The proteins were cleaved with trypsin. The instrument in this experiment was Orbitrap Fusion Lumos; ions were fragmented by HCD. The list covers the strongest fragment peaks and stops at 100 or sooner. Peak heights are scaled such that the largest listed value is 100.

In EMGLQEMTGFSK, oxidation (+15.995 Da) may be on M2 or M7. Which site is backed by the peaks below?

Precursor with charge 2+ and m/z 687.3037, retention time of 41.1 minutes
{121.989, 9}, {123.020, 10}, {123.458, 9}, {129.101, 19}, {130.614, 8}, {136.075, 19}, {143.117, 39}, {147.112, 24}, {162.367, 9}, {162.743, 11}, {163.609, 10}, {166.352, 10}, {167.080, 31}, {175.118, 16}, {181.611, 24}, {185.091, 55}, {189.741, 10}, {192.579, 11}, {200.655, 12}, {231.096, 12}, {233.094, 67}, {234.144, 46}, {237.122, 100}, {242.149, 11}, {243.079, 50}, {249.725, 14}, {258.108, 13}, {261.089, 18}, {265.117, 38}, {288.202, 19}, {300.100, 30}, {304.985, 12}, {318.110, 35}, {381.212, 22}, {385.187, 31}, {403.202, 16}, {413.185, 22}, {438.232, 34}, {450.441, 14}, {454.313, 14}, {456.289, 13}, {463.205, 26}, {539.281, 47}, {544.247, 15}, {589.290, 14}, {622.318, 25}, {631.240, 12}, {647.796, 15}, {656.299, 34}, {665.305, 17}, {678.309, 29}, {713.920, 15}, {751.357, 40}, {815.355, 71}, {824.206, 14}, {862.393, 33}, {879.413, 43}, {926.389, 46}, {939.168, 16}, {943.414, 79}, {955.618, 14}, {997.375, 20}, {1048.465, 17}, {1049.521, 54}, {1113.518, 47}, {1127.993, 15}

The ion evidence from y7 at 815.355, y8 at 943.414 and y10 at 1113.518 matches a modified M7 and not a modification on M2. Site = M7; peptide = EMGLQEM(ox)TGFSK.

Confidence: 99%
Peaks accounted for:
mz,ion
129.101,y1-H2O
147.112,y1
233.094,a2
234.144,y2
242.149,int(LQ)
243.079,b2-H2O
258.108,int(QE)
261.089,b2
300.100,b3-H2O
318.110,b3
381.212,y3
413.185,b4-H2O
438.232,y4
463.205,y8-H2O 2+
539.281,y5
622.318,y6-CH4SO
751.357,y7-CH4SO
815.355,y7
879.413,y8-CH4SO
926.389,y8-NH3
943.414,y8
1049.521,y10-CH4SO
1113.518,y10